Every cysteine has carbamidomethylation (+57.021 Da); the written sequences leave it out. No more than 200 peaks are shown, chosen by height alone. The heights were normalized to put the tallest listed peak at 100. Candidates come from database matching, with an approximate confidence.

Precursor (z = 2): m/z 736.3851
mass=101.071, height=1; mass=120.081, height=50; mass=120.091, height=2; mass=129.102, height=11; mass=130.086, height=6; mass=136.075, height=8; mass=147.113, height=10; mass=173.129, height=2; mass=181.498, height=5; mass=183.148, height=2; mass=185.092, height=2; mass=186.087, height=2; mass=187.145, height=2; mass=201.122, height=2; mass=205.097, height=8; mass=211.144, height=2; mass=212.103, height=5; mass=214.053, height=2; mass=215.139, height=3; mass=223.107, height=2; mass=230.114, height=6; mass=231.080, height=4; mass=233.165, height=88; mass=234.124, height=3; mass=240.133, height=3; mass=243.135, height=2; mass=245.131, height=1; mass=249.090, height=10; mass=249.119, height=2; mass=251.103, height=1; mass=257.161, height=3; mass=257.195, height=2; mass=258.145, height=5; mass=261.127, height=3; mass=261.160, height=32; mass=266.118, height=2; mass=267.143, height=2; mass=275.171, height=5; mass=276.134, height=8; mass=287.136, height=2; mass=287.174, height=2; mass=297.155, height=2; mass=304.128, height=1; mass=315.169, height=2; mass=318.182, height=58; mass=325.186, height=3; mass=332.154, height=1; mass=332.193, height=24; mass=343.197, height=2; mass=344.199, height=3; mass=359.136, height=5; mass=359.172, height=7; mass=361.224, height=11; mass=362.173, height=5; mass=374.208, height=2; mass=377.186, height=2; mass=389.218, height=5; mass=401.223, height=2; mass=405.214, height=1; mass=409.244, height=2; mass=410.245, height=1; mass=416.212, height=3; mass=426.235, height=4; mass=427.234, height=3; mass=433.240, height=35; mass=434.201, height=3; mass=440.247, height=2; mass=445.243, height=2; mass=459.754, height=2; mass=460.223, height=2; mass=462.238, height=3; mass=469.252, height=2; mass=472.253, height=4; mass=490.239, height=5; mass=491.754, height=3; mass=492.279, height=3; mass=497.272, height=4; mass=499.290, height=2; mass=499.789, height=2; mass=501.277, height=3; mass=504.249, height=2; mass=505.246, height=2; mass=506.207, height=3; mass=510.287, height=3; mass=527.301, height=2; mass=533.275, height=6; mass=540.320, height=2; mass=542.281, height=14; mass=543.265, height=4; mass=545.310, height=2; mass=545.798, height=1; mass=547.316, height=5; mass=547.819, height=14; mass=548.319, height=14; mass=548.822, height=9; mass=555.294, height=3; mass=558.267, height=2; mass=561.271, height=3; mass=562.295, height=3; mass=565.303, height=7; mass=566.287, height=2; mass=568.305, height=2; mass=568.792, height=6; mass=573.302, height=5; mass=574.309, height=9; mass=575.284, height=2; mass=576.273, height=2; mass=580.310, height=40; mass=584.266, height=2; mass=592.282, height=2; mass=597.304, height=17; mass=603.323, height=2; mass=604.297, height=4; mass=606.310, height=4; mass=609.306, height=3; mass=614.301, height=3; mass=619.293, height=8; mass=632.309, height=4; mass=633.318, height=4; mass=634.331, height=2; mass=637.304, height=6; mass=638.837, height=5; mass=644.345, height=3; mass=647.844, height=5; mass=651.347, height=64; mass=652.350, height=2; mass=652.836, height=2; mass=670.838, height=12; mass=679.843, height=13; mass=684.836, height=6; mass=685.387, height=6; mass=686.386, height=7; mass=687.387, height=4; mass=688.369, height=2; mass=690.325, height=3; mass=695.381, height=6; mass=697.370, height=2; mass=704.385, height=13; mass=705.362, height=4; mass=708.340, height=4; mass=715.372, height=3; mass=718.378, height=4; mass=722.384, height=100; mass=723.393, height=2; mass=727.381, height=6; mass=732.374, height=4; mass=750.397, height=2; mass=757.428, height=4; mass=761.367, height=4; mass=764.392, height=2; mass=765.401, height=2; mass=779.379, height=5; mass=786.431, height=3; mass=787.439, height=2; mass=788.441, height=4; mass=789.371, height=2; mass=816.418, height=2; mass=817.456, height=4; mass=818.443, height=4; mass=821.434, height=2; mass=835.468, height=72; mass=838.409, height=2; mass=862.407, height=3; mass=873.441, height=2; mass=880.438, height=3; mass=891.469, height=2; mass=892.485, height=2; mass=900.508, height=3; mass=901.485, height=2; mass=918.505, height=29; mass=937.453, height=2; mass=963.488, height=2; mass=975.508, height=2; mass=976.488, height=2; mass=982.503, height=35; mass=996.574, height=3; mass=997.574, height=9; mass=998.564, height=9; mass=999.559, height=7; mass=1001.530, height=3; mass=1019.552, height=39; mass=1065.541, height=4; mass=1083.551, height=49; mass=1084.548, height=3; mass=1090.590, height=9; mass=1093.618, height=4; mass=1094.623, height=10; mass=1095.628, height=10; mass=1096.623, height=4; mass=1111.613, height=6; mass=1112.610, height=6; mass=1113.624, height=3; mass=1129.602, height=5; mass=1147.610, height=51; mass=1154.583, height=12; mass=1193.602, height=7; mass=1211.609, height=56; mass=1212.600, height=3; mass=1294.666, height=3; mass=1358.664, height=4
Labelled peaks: 147.113 y1 +K | 275.171 y2 +Q | 332.193 y3 +G | 433.240 y4 +T | 580.310 y5 +F | 651.347 y6 +A | 722.384 y7 +A | 835.468 y8 +L | 982.503 y9 +M(ox) | 491.754 y9++ | 1083.551 y10 +T | 542.281 y10++ | 1154.583 y11 +A | 1211.609 y12 +G | 606.310 y12++ | 679.843 y13++ +F | 261.160 b2 +LF | 318.182 b3 +G | 389.218 b4 +A | 637.304 b6 +TM(ox) | 129.102 y1-H2O | 130.086 y1-NH3 | 257.161 y2-H2O | 258.145 y2-NH3 | 315.169 y3-NH3 | 416.212 y4-NH3 | 562.295 y5-H2O | 705.362 y7-NH3 | 817.456 y8-H2O | 818.443 y8-NH3 | 918.505 y9-CH4SO | 459.754 y9-CH4SO++ | 1019.552 y10-CH4SO | 1065.541 y10-H2O | 533.275 y10-H2O++ | 1090.590 y11-CH4SO | 568.792 y11-H2O++ | 1147.610 y12-CH4SO | 1193.602 y12-H2O | 574.309 y12-CH4SO++ | 597.304 y12-H2O++ | 647.844 y13-CH4SO++ | 670.838 y13-H2O++ | 472.253 b5-H2O | 573.302 b6-CH4SO | 619.293 b6-H2O | 686.386 b7-CH4SO | 732.374 b7-H2O | 757.428 b8-CH4SO | 233.165 a2 | 361.224 a4 | 609.306 a6 | 704.385 precursor-CH4SO++ | 727.381 precursor-H2O++ | 186.087 internal-GQ | 205.097 internal-FG | 212.103 internal-GAT-H2O | 230.114 internal-GAT | 231.080 internal-TM(ox)-H2O | 249.090 internal-TM(ox) | 261.127 internal-M(ox)L | 276.134 internal-FGA | 287.136 internal-TGQ | 362.173 internal-TM(ox)L | 434.201 internal-FTGQ | 101.071 imm. Q | 120.081 imm. F | 652.350 y6 13C | 687.387 b7-CH4SO 13C | 723.393 y7 13C | 1084.548 y10 13C
Top candidate: LFGATM(ox)LAAFTGQK
Confidence: confident
Modifications: oxidation on M6 | Matched intensity: 73% | Bond coverage: 13 of 13 | From protein: Protein DETOXIFICATION (KIW84_074202, A0A9D4ZY97) | Organism: Pisum sativum | Neutral mass: 1470.756 Da | Order not shown by the fragments: none

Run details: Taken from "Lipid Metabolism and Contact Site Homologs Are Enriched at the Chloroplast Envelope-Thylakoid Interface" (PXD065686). The sample is from Lathyrus oleraceus. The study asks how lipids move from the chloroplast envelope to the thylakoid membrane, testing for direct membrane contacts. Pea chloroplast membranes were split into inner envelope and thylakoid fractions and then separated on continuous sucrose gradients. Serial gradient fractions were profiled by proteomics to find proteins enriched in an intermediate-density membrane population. Sample conditions: material: chloroplast membrane fraction; extract: sucrose gradient membrane fraction, in-gel tryptic digest. Protease for the digest: trypsin. The data come from Orbitrap Eclipse.